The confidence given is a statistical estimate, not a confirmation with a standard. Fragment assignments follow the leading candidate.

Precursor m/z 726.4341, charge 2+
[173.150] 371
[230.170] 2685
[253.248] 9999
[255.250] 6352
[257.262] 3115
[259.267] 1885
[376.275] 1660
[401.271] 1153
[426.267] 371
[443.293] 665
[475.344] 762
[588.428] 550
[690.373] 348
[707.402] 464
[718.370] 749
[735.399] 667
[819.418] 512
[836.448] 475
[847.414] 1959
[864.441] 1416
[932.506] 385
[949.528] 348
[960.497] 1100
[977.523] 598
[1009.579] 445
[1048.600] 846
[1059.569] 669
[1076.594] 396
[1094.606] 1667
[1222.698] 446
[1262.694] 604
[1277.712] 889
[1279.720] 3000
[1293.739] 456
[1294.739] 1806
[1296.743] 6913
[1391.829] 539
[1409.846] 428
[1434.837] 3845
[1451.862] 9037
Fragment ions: 230.170 -> cleaved tag, 376.275 -> y1, 426.267 -> b2-NH3, 443.293 -> b2, 475.344 -> y2, 588.428 -> y3, 707.402 -> a4, 718.370 -> b4-NH3, 735.399 -> b4, 836.448 -> a5, 847.414 -> b5-NH3, 864.441 -> b5, 949.528 -> a6, 960.497 -> b6-NH3, 977.523 -> b6, 1009.579 -> y6, 1048.600 -> a7, 1059.569 -> b7-NH3, 1076.594 -> b7, 1451.862 -> p
Assignment: (+229.16)-GRYEEIVK(+229.16)
How sure: near certain
Mods: a TMT 6/10/11-plex tag on the N-terminus and a TMT 6/10/11-plex tag on K8; Calculated mass: 1450.8550 Da; Mass error: -0.9 ppm; Intensity explained: 37%; Precursor neutral mass: 1450.854 Da; Order not shown by the fragments: G1-R2, Y3-E4

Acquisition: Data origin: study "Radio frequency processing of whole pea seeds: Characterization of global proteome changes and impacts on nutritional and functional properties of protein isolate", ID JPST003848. organism=Lathyrus oleraceus subsp. oleraceus. Protease for the digest: trypsin. Acquisition was done on Q Exactive.